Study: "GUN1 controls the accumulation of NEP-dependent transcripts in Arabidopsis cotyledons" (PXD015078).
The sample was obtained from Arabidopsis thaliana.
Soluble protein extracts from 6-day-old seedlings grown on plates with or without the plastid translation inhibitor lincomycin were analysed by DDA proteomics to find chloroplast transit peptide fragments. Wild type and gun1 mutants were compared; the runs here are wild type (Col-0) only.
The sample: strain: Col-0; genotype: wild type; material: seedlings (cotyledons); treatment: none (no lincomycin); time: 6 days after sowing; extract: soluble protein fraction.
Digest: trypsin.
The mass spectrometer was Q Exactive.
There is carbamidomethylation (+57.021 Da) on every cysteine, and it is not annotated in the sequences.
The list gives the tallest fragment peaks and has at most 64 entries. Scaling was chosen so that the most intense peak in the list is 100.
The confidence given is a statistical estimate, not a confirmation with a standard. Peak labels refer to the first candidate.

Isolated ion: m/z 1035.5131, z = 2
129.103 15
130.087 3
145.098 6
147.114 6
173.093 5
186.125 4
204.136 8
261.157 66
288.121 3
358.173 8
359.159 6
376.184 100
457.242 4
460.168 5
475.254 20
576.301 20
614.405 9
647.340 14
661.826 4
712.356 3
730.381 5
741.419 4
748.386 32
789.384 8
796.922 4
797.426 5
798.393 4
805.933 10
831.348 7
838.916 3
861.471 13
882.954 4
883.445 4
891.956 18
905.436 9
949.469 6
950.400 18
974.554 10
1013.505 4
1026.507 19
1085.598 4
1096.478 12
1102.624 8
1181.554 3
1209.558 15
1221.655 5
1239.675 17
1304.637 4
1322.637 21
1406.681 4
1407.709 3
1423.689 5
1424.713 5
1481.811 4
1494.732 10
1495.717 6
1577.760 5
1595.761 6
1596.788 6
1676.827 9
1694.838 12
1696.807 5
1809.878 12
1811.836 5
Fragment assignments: 129.103: y1-H2O, 130.087: y1-NH3, 145.098: a2, 147.114: y1, 173.093: b2, 186.125: y2-H2O, 204.136: y2, 261.157: y3, 288.121: b3, 358.173: y4-H2O, 359.159: y4-NH3, 376.184: y4, 460.168: b5, 475.254: y5, 576.301: y6, 647.340: y7, 661.826: b13 2+, 712.356: b14 2+, 730.381: y8-H2O, 741.419: y15 2+, 748.386: y8, 789.384: b16-H2O 2+, 796.922: y16-H2O 2+, 797.426: y16-NH3 2+, 798.393: b16 2+, 805.933: y16 2+, 831.348: b9, 838.916: b17-H2O 2+, 861.471: y9, 882.954: y18-H2O 2+, 883.445: y18-NH3 2+, 891.956: y18 2+, 905.436: b18 2+, 949.469: y19 2+, 950.400: b10-H2O, 974.554: y10, 1026.507: parent-H2O 2+, 1085.598: y11-NH3, 1096.478: b11, 1102.624: y11, 1181.554: a12, 1209.558: b12, 1221.655: y12-H2O, 1239.675: y12, 1304.637: b13-H2O, 1322.637: b13, 1406.681: b14-NH3, 1423.689: b14, 1481.811: y15, 1494.732: b15, 1577.760: b16-H2O, 1595.761: b16, 1676.827: b17-H2O, 1694.838: b17, 1809.878: b18
Likeliest peptide: TADGDEGGKHQLITATVN[+0.9840]GGK, 99%
Chemical formula: C85H140N26O34
Theoretical neutral mass: 2069.0025 Da
Mass error: +4.4 ppm
Matched intensity: 93%
Cleavages seen: 16 of 20
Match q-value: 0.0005
Precursor neutral mass: 2069.012 Da
Residues whose order the peaks leave open: T1-A2, G4-D5, G7-K9